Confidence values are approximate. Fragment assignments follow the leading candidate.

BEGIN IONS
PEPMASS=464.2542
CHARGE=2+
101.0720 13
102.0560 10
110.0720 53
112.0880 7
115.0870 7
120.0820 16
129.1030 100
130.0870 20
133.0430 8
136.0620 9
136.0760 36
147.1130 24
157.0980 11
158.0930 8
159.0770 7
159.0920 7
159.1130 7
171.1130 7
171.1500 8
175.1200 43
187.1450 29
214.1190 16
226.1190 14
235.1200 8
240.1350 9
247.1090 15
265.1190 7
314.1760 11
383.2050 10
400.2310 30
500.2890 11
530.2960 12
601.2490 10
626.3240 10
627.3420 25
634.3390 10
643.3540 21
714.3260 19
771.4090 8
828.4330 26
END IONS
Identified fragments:
a2 129.1030
y1 175.1200
y4 400.2310
y10 828.4330
y7 643.3540
b3 214.1190
internal-PGA 226.1190
b2 157.0980
y7-NH3 626.3240
y4-NH3 383.2050
y9 771.4090
y1-NH3 158.0930
imm(R-NH3) 112.0880
Assignment: VGGAGSVPGAR
Estimated probability: 0.99
Modifications: none
Calculated monoisotopic mass: 926.4934 Da
Precursor error: +0.5 ppm
Matched intensity: 43%
Bonds covered: 6 of 10
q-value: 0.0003
Taxon: Neurospora crassa
Observed mass: 926.494 Da
Residues whose order the peaks leave open: G5-V7, P8-A10

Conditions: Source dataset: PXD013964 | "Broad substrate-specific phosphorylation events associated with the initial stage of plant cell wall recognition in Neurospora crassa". Species sampled: Neurospora crassa. Sample details: strain: FGSC 2489; genotype: wild type; medium: Vogel's salts, pre-grown on 2% sucrose; treatment: D-xylose; dose: 2 mM; time: 2 minute. Proteolysis: trypsin. Run on Q Exactive.